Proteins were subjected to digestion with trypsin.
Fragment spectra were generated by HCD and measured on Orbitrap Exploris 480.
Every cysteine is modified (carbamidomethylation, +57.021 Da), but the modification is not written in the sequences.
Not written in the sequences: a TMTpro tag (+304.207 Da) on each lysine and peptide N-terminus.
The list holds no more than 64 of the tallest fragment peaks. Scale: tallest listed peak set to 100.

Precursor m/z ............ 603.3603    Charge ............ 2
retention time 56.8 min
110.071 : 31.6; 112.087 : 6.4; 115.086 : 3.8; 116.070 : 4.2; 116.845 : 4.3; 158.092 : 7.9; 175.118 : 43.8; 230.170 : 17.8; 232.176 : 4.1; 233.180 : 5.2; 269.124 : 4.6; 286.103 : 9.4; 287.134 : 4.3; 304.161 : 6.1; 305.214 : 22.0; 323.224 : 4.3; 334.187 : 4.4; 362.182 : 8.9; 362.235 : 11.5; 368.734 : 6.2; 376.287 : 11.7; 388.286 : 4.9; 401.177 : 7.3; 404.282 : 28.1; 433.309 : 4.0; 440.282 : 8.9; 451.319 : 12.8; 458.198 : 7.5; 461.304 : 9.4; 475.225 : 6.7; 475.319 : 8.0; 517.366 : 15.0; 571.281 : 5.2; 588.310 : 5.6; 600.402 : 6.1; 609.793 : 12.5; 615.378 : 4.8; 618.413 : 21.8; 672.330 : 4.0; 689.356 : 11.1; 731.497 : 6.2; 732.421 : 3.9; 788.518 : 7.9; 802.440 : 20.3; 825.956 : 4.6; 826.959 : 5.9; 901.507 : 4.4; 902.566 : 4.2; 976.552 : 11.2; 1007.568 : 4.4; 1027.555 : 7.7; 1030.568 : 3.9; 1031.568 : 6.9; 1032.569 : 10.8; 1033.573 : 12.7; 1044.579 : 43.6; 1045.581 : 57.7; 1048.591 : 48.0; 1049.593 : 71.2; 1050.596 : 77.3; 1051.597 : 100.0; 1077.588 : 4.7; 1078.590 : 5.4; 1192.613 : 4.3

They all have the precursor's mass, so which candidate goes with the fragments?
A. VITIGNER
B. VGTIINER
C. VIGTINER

A fits best.

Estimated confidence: firm, 99%
Fragment annotation: 112.087 imm. R-NH3; 158.092 y1-NH3; 175.118 y1; 287.134 y2-NH3; 304.161 y2; 305.214 intact tag; 376.287 a1; 401.177 y3-NH3; 404.282 b1; 458.198 y4-NH3; 475.225 y4; 517.366 b2; 571.281 y5-NH3; 588.310 y5; 600.402 b3-H2O; 618.413 b3; 672.330 y6-NH3; 689.356 y6; 731.497 b4; 788.518 b5; 802.440 y7; 902.566 b6